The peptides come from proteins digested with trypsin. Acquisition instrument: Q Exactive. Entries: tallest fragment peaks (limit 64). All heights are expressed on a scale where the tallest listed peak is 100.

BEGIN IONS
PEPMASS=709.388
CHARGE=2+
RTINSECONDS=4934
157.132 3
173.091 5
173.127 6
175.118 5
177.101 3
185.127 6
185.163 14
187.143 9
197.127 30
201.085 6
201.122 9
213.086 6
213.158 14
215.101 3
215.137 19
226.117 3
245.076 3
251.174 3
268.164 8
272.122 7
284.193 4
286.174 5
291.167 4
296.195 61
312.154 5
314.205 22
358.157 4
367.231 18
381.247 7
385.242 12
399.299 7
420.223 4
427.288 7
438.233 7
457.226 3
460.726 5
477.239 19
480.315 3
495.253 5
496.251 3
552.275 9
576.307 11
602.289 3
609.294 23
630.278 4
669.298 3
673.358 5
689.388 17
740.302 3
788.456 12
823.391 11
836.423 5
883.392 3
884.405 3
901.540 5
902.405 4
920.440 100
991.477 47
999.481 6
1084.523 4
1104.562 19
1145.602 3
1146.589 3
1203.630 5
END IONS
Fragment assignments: 291.167 = y3, 438.233 = y4, 495.253 = y5, 552.275 = y6, 609.294 = y7, 823.391 = y9, 920.440 = y10, 460.726 = y10^2+, 991.477 = y11, 1104.562 = y12, 1203.630 = y13, 215.137 = b2, 314.205 = b3, 427.288 = b4, 420.223 = y4-H2O, 477.239 = y5-H2O, 197.127 = b2-H2O, 296.195 = b3-H2O, 480.315 = b5-H2O, 187.143 = a2, 157.132 = int. IA-CO, 173.127 = int. TV-CO, 185.127 = int. IA, 185.163 = int. VI-CO, 201.122 = int. TV, 213.086 = int. PD, 213.158 = int. VI, 215.101 = int. DV, 272.122 = int. DVG, 284.193 = int. VIA, 312.154 = int. PDV, 381.247 = int. VIAP, 385.242 = int. TVIA
Match: LTVIAPDVGGGFGSK
Chance of being right: 0.99
PTMs: none
Formula: C64H104N16O20
Matched intensity: 75%
Bonds covered: 10 of 14
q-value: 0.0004
Order taken from the database: L1-T2, D7-V8, G13-K15